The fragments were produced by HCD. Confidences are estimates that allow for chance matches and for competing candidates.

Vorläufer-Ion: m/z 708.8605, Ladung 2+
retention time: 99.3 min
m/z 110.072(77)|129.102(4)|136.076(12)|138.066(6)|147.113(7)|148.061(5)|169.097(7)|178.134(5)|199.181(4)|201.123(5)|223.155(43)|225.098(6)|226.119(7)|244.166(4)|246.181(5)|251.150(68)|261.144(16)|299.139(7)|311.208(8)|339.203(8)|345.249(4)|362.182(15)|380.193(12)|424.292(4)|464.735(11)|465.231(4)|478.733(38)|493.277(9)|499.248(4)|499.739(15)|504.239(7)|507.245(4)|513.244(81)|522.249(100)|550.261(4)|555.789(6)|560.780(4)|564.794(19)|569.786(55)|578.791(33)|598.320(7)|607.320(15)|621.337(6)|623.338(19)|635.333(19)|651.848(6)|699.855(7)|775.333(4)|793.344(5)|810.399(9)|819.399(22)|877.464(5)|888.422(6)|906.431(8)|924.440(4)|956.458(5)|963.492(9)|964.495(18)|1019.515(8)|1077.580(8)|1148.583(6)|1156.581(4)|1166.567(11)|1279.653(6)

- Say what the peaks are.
  y(1) +E	148.061
y(2) +I	261.144
y(5) +HSI	598.320
y(7) +PD	810.399
y(8) +N	924.440
y(10) +EI	1166.567
y(11) +L	1279.653
b(2) +HL	251.150
b(3) +E	380.193
b(4) +I	493.277
b(5) +N	607.320
b(7) +PD	819.399
b(8) +H	956.458
b(8)(2+)	478.733
b(9)(2+) +S	522.249
b(10) +I	1156.581
b(10)(2+)	578.791
b(11)(2+) +I	635.333
y(8)-H2O	906.431
y(9)-H2O	1019.515
b(3)-H2O	362.182
b(9)-H2O(2+)	513.244
b(10)-H2O(2+)	569.786
a(2)	223.155
p-H2O(2+)	699.855
int(SI)	201.123
int(HS)	225.098
int(PDHSI)	550.261
H immonium	110.072

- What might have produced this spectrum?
  1. HLEINPDHSIIE 99%

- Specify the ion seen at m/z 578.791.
  Ion b(10)(2+) is the peak at m/z 578.791: the first 10 residues (HLEINPDHSI), charge 2+.

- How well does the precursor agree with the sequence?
  Computed m/z 708.8595, giving +1.4 ppm error.

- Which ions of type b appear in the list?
  b2, b3, b4, b5, b7, b8, b9, b10 and b11.